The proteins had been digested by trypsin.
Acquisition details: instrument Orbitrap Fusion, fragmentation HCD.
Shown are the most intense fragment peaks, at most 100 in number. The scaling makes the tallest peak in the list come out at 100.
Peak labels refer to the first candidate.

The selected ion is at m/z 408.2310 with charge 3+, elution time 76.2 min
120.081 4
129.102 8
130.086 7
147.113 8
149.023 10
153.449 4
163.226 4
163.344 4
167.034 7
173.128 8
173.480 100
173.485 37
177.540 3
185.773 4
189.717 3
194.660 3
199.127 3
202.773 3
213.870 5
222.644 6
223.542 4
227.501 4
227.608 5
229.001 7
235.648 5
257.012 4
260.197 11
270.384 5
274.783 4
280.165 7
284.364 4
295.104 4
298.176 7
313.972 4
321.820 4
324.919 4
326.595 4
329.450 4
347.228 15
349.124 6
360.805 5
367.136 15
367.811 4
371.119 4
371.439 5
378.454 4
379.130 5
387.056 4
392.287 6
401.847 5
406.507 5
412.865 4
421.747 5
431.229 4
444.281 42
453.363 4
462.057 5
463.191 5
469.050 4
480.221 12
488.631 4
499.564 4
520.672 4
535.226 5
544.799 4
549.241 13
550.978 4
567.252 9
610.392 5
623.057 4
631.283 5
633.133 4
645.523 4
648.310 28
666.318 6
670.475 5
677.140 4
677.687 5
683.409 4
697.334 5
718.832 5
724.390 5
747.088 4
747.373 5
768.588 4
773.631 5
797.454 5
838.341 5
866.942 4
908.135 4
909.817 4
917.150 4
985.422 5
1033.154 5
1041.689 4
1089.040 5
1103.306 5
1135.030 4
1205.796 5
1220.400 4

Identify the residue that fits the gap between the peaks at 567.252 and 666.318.
The gap equals 99.066 and corresponds to valine (V), which has a residue mass of 99.068.

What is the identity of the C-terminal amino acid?
Lysine, i.e. K.

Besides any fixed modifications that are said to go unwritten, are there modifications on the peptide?
No modification to report.

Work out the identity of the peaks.
ion	m/z
y1 +K	147.113
y2 +L	260.197
y3 +S	347.228
y4 +P	444.281
y4^2	222.644
b3 +DNH	367.136
b4 +L	480.221
b5 +S	567.252
b6 +V	666.318
y1-H2O	129.102
y1-NH3	130.086
b3-H2O	349.124
b4-NH3	463.191
b5-H2O	549.241
b6-H2O	648.310
IPS-H2O internal	280.165
IPS internal	298.176

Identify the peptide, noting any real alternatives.
DNHLSVIPSLK (secure)

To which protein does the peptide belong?
Protein phosphatase 1 regulatory subunit 7 (CHLRE_05g234655v5, A8JDZ2), residues 79 to 89.

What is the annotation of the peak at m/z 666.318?
Peak m/z 666.318 -> b6: the first 6 residues (DNHLSV), charge 1+.